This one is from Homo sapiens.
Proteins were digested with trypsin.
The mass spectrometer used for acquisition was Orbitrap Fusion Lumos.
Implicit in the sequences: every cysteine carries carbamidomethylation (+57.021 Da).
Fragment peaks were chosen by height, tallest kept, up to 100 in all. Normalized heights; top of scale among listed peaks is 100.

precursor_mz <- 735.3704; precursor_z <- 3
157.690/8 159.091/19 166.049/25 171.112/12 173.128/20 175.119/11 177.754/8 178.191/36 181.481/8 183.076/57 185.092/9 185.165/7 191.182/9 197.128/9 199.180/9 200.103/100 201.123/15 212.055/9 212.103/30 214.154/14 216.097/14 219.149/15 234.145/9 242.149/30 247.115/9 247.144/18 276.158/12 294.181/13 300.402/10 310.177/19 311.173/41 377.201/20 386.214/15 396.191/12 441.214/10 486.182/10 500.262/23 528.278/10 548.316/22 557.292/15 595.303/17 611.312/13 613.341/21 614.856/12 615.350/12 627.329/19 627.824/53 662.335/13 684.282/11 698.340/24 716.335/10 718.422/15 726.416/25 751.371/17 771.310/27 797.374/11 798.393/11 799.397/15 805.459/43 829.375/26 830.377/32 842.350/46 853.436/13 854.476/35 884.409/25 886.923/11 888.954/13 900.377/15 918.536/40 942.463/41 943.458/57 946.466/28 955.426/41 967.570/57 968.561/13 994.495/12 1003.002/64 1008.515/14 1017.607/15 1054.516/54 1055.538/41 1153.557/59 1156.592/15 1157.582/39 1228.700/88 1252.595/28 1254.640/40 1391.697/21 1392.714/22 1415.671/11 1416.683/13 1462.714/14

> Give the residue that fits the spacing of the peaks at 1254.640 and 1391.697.
A gap of 137.057 fits histidine (H), residue mass 137.059.

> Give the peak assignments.
159.09 [imm(W)] | 183.08 [b2-NH3] | 200.10 [b2] | 276.16 [y2] | 377.20 [y3] | 595.30 [b12-H2O 2+] | 611.31 [y5] | 627.82 [y11 2+] | 698.34 [y6] | 884.41 [y7] | 888.95 [y16 2+] | 946.47 [y17 2+] | 994.50 [y18-NH3 2+] | 1003.00 [y18 2+] | 1054.52 [y9] | 1254.64 [y11] | 1391.70 [y12] | 1462.71 [y13]

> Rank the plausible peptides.
AQIDSNIAHTVGLWSYATEK - confident
Another precursor seems to contribute: VTWAHPEFGQVLASCSFDR, charge 3, m/z 736.35; its peaks: 175.12 [y1] | 201.12 [b2] | 684.28 [y5] | 771.31 [y6] | 842.35 [y7] | 955.43 [y8]